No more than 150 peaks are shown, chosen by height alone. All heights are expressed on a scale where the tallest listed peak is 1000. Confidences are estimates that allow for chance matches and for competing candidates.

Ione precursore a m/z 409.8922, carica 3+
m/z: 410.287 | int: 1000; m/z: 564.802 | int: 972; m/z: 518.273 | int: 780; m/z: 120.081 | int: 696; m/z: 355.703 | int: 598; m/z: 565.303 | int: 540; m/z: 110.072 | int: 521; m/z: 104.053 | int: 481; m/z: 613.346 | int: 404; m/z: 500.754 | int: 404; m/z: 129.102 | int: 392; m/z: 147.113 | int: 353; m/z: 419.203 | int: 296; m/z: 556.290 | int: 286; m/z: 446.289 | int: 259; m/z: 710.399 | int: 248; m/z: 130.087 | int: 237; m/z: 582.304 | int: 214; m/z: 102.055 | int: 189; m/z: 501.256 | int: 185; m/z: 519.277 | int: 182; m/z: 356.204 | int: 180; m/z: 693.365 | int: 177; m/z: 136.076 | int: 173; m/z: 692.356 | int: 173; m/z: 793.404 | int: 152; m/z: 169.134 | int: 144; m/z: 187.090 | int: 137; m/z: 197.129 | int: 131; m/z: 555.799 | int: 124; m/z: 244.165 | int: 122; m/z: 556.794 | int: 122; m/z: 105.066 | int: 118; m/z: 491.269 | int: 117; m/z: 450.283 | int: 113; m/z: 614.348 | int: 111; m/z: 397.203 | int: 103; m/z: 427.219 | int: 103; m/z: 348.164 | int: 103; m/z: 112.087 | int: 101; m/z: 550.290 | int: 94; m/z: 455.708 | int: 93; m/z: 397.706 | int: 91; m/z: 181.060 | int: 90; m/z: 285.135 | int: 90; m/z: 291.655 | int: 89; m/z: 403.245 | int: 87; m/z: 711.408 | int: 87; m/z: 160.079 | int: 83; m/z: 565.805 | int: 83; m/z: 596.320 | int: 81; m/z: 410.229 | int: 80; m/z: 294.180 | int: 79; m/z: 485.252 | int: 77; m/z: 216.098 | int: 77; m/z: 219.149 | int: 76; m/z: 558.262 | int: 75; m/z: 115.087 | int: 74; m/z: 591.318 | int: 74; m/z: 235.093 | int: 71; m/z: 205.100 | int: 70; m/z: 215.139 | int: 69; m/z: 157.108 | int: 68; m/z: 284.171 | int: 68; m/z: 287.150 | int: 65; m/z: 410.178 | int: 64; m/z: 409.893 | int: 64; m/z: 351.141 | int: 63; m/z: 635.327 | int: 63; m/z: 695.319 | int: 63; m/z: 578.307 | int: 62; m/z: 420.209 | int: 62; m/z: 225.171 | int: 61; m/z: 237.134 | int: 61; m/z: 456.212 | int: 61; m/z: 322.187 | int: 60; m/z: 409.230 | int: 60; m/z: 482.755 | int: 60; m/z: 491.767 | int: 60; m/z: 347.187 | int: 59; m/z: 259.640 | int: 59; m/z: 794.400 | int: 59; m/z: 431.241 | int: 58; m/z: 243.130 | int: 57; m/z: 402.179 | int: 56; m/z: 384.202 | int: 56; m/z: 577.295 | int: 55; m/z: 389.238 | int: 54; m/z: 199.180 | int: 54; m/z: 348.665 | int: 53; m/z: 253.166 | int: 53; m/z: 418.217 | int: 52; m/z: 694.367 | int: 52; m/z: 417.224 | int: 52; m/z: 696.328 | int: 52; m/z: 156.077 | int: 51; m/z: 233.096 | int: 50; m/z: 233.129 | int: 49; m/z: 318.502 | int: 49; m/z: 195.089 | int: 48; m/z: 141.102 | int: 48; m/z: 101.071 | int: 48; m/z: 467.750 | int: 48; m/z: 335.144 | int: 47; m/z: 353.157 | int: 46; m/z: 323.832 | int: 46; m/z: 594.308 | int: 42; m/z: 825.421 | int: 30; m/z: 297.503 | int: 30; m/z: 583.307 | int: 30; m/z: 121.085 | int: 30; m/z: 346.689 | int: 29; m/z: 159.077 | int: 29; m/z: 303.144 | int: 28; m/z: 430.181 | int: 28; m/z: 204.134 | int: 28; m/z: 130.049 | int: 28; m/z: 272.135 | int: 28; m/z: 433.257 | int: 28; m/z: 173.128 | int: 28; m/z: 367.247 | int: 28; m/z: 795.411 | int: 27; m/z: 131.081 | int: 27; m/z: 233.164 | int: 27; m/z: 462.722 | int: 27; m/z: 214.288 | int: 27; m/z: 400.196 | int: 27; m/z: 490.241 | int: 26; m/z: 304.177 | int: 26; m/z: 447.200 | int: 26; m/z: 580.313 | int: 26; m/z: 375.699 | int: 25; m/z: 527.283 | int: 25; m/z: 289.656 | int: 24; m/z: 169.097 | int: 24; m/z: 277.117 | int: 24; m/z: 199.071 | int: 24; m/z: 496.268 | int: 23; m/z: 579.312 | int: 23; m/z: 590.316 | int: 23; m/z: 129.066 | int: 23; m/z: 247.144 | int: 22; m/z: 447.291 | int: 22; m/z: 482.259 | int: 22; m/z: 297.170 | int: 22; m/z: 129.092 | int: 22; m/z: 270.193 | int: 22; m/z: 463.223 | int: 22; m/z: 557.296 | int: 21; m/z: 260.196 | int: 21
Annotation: 104.05 = immonium M, 120.08 = immonium F, 121.09 = immonium F M+1, 129.10 = y1-H2O+, 130.09 = y1-NH3+, 147.11 = y1+, 197.13 = y3++, 294.18 = y2+, 400.20 = b4-H2O+, 409.89 = p+++, 410.23 = p+++ M+1, 418.22 = b4+, 467.75 = b9++, 500.75 = y9++, 501.26 = y9++ M+1, 550.29 = y10++
Suggested sequence: KVSCMKSAVFK (confident, 98%)
Monoisotopic mass: 1226.6515 Da
Source protein: Zinc finger protein 804B (Zfp804b, A0A0G2JGH6)
Residues: 159-169
Taxon: Mus musculus

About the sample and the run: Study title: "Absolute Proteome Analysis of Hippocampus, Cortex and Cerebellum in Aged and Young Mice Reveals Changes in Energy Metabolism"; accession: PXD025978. The sample derives from Mus musculus. Sample conditions: strain: C57BL/10J; extract: SDS lysate, MED FASP LysC and trypsin digest. The peptides result from digestion with trypsin. The peptide ions were fragmented by HCD; the mass spectrometer was Q Exactive HF.